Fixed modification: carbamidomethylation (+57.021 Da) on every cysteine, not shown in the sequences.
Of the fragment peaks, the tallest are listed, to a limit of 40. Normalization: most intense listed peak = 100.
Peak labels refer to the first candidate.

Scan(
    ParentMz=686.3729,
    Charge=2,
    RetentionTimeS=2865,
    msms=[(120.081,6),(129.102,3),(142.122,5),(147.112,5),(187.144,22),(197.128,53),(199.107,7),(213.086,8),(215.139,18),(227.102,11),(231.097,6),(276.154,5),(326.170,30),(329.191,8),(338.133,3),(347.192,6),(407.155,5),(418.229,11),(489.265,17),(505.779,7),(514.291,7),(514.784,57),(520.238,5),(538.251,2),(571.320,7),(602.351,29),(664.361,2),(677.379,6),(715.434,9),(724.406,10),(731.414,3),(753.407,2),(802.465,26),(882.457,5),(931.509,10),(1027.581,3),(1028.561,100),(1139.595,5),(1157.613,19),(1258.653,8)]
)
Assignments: 129.102 = y1-H2O; 147.112 = y1; 187.144 = a2; 197.128 = b2-H2O; 199.107 = int(EP-CO); 213.086 = int(TE-H2O); 215.139 = b2; 227.102 = int(EP); 231.097 = int(TE); 276.154 = y2; 326.170 = b3-H2O; 347.192 = y3; 418.229 = y4; 489.265 = y5; 505.779 = y10-H2O++; 514.784 = y10++; 602.351 = y6; 715.434 = y7; 802.465 = y8; 931.509 = y9; 1028.561 = y10; 1139.595 = y11-H2O; 1157.613 = y11; 1258.653 = y12
Peptide: ITEPQ[Deamidated]SILAAAEK
ID confidence: 0.99
Mods: deamidation on Q5 | Elemental formula: C60H102N14O22 | Precursor mass error: +1.4 ppm | Source protein: Glutathione S-transferase kappa 1 (GSTK1, Q9Y2Q3) | Residues: 132-144 | Protein's organism: Homo sapiens | Observed mass: 1370.731 Da | Residues whose order the peaks leave open: none

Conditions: The sample was prepared from Homo sapiens. Fragmentation | HCD.